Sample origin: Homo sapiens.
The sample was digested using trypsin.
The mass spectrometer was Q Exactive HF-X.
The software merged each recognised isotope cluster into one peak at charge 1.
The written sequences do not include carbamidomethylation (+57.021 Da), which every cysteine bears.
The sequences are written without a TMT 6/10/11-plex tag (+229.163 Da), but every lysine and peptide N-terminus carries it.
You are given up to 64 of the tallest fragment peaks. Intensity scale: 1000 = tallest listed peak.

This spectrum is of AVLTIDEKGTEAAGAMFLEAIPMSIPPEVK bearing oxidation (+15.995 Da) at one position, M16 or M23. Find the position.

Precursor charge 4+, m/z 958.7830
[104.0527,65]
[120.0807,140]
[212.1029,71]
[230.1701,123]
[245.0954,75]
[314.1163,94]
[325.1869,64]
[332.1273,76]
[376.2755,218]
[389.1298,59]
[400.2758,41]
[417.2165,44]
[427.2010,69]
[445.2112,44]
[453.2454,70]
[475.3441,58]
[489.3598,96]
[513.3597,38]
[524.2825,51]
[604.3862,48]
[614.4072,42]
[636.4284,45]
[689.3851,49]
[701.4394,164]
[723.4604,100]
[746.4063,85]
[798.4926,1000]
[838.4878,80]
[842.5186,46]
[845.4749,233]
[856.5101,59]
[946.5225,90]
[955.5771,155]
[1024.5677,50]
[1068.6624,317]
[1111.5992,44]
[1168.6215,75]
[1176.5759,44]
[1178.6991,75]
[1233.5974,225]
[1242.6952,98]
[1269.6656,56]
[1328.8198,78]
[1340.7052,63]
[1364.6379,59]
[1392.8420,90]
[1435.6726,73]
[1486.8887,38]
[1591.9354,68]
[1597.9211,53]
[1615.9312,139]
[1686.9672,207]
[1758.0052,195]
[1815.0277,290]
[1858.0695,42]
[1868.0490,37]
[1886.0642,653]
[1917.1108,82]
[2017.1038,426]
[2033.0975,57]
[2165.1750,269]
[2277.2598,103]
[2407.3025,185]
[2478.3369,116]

The evidence from y9 at 1242.6952, b16 at 2017.1038 and b18 at 2277.2598 fits M23 and not M16. Position of the modification: M23. Written out: AVLTIDEKGTEAAGAMFLEAIPM[Oxidation]SIPPEVK.

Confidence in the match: 95%
Ion assignments:
104.0527	imm. M
120.0807	imm. F
230.1701	intact tag
245.0954	int. PM[Oxidation]
314.1163	int. PM[Oxidation]S-H2O
332.1273	int. PM[Oxidation]S
376.2755	y1
400.2758	b2
445.2112	int. IPM[Oxidation]S
475.3441	y2
513.3597	b3
604.3862	y3
614.4072	b4
701.4394	y4
798.4926	y5
842.5186	b6
1178.6991	y9-CH4SO
1242.6952	y9
1328.8198	b8
1486.8887	b10
1597.9211	b11-H2O
1615.9312	b11
1686.9672	b12
1758.0052	b13
1815.0277	b14
1858.0695	a15
1868.0490	b15-H2O
1886.0642	b15
2017.1038	b16
2277.2598	b18